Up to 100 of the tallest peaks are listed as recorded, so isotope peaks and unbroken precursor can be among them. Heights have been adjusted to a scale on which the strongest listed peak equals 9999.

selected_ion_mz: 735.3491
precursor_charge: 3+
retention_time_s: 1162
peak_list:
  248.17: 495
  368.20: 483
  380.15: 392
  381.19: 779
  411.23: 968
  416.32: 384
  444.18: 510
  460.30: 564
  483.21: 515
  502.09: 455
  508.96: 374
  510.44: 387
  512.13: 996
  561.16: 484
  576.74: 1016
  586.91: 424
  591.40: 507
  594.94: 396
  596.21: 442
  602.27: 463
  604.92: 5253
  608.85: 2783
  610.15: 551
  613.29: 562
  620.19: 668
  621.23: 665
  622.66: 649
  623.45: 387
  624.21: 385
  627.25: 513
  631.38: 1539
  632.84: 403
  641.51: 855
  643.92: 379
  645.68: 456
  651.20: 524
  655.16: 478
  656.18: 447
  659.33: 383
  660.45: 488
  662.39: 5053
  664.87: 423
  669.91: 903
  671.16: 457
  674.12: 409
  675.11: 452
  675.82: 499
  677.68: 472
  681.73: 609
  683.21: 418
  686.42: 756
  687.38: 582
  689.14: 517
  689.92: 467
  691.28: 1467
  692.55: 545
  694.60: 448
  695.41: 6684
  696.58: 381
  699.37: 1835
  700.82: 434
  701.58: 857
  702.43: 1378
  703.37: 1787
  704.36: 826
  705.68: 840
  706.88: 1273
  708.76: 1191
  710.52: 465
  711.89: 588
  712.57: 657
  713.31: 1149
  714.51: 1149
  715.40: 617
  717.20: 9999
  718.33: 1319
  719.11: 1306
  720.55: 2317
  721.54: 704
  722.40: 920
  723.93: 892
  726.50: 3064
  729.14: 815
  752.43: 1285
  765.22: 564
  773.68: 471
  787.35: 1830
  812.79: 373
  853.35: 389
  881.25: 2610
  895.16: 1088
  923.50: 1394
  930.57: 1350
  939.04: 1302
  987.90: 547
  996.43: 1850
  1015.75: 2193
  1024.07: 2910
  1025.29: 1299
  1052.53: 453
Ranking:
1) [TMT6plex]-ETYEEDREYESQAK[Acetyl]R - 99%
PTMs: a TMT 6/10/11-plex tag on the N-terminus and acetylation on K14 | Elemental formula: C90[13C]4H143N24[15N]O36 | Calculated monoisotopic mass: 2203.0232 Da | Mass error: +1.0 ppm | Backbone bonds with an ion: 10 of 14 | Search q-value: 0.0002 | Protein match: Heterogeneous nuclear ribonucleoprotein L-like (HNRNPLL, Q8WVV9) | Protein's organism: Homo sapiens | Observed mass: 2203.025 Da | Residues the ladder does not order: E1-T2, Y3-E4, Y9-E10, S11-Q12
What each peak is: 416.32 = y3 | 460.30 = b2 | 604.92 = y9²⁺ | 631.38 = y5 | 641.51 = b8²⁺ | 662.39 = y10²⁺ | 752.43 = b4 | 787.35 = b10²⁺ | 895.16 = b12²⁺ | 923.50 = y7 | 930.57 = b13²⁺ | 996.43 = b6 | 1015.75 = b14²⁺ | 1052.53 = y8

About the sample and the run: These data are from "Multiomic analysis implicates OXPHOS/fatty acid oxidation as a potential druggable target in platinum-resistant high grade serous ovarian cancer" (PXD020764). Material from Homo sapiens was analysed. Sample details: material: cells; health: high grade serous ovarian cancer; extract: acetyl-lysine peptide enrichment (acetylome); multiplexed conditions: cell line pairs (platinum-sensitive and resistant), carboplatin 8 h, 24 h or vehicle, plus bridge channel. The sample was digested using trypsin. Run on Orbitrap Fusion, fragmented with CID. Fragments were measured at unit resolution, so match them within 0.5 m/z.